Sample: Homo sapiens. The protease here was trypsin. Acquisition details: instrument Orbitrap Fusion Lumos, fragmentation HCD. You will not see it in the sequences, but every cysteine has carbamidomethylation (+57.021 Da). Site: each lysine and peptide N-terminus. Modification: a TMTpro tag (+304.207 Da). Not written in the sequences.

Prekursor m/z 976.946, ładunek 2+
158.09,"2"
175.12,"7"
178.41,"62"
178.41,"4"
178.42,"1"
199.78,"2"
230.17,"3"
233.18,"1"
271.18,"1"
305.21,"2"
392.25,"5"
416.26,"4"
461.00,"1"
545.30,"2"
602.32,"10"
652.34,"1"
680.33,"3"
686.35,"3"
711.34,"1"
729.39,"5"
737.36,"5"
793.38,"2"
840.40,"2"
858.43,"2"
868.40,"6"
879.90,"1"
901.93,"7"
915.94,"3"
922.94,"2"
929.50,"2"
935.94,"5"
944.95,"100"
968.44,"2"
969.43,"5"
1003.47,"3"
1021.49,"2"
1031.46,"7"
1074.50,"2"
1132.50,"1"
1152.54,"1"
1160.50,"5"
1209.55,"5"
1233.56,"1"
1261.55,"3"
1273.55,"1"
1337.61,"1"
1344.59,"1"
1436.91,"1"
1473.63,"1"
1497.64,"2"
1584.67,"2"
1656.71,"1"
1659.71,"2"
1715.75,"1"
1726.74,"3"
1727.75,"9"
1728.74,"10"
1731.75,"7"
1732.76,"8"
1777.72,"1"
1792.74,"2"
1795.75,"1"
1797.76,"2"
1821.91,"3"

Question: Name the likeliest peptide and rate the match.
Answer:
1. SCQGMYETM(ox)EQLR | 99%

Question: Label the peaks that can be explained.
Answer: 158.09: y1-NH3, 175.12: y1, 271.18: y2-NH3, 305.21: tag ion, 392.25: b1, 416.26: y3, 545.30: y4, 652.34: a3, 680.33: b3, 729.39: y6-CH4SO, 737.36: b4, 793.38: y6, 840.40: a5, 858.43: y7-CH4SO, 868.40: b5, 944.95: precursor-CH4SO²⁺, 968.44: precursor-NH3²⁺, 1003.47: a6, 1021.49: y8-CH4SO, 1031.46: b6, 1132.50: a7, 1152.54: y9-CH4SO, 1160.50: b7, 1209.55: y10-CH4SO, 1233.56: a8, 1261.55: b8, 1273.55: y10, 1337.61: y11-CH4SO, 1344.59: b9-CH4SO, 1473.63: b10-CH4SO, 1497.64: y12-CH4SO

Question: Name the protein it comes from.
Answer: TBC1 domain family member 10B (TBC1D10B, Q4KMP7), residues 572 to 584.

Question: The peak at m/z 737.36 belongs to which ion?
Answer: The signal at m/z 737.36 is annotated b4: the first 4 residues (SCQG), charge 1+.

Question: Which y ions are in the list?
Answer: y1, y3, y4, y6 and y10.